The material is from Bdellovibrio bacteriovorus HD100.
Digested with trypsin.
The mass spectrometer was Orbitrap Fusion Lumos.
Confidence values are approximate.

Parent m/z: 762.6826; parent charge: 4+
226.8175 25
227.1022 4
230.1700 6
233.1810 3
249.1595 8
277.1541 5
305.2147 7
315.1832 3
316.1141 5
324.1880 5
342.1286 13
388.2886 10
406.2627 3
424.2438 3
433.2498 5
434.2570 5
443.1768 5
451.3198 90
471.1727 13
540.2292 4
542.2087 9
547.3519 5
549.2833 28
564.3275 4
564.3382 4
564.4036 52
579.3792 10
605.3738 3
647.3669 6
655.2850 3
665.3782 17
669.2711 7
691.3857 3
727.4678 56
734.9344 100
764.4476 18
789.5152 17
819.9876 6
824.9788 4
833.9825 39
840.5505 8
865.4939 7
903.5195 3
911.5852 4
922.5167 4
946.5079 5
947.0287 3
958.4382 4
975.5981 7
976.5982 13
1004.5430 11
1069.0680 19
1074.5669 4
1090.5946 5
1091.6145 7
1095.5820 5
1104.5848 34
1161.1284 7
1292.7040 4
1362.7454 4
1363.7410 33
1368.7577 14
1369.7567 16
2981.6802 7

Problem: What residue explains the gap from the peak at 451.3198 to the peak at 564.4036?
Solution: The match is leucine or isoleucine (L/I): gap 113.0838, residue mass 113.0841.

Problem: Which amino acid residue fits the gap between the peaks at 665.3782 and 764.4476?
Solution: The gap is 99.0694, which matches valine (V), residue mass 99.0684.

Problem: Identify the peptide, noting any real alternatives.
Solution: [TMTpro]-TGTTVTGGGK[TMTpro]PTPEDEAIYIK[TMTpro] (0.99)

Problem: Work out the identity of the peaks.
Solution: 734.9344 b10++, 451.3198 y1+, 727.4678 y3+, 564.4036 y2+, 833.9825 b12++, 1104.5848 b17++, 1363.7410 y9-H2O+, 1069.0680 b16++, 764.4476 b5+, 665.3782 b4+, 342.1286 PED internal, 471.1727 PEDE internal, 1004.5430 b15++, 542.2087 PEDEA internal, 249.1595 IY-CO internal, 840.5505 y4+, 1161.1284 b18++, 305.2147 intact tag, 669.2711 PTPEDE internal, 865.4939 b6+, 647.3669 b4-H2O+, 1095.5820 b17-H2O++, 277.1541 IY internal, 547.3519 GGK[TMTpro] internal, 316.1141 DEA internal, 443.1768 TPED internal, 540.2292 PTPED internal, 922.5167 b7+, 911.5852 y5+, 824.9788 b12-H2O++, 564.3275 b3+, 227.1022 PE internal, 406.2627 b1+, 947.0287 b14++, 691.3857 y9++

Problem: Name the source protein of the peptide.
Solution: Protein containing CheY-like receiver (Bd2469, Q6MKD1), residues 141 to 161.

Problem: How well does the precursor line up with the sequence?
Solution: A theoretical m/z of 762.6825 puts the error at +0.2 ppm.

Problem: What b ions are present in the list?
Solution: b1, b3, b4, b5, b6, b7, b10, b12, b14, b15, b16, b17 and b18.

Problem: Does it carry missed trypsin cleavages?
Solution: None were missed.